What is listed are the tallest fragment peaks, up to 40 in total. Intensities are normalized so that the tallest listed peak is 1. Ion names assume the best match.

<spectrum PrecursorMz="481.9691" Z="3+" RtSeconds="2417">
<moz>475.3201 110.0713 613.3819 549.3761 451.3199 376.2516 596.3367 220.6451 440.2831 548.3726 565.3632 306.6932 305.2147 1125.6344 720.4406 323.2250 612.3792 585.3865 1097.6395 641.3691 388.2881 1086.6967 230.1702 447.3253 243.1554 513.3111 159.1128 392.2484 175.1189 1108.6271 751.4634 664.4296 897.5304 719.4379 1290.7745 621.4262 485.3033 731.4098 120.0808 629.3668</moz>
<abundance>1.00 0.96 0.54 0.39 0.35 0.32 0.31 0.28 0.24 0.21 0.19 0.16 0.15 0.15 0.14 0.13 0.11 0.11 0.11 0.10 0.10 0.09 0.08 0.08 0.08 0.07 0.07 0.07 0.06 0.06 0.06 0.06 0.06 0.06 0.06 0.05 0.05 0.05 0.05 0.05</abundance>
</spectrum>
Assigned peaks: 451.3199: y1 +K[TMTpro]; 548.3726: y2 +P; 719.4379: y4 +GN; 376.2516: b1 +[TMTpro]-A; 475.3201: b2 +V; 612.3792: b3 +H; 306.6932: b3^2; 447.3253: a2; 110.0713: imm H; 305.2147: cleaved tag
Peptide call: [TMTpro]-AVHIGNPK[TMTpro]
Match confidence: very high, 99%
Other candidates: none
Calculated mass: 1442.8855 Da | Precursor mass error: -0.0 ppm | Share of listed intensity explained: 47% | Cleavages seen: 6 of 7 | Order taken from the database: G5-N6

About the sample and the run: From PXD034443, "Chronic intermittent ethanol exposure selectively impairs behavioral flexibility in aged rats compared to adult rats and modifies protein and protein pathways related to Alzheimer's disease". Sample: Rattus norvegicus. Conditions of this sample: material: hippocampus; time: young adult (8 weeks old at start); tmt mix: ethanol gavage and water gavage rats; fraction: 12. Proteolytic enzyme: trypsin. The instrument in this experiment was Q Exactive HF.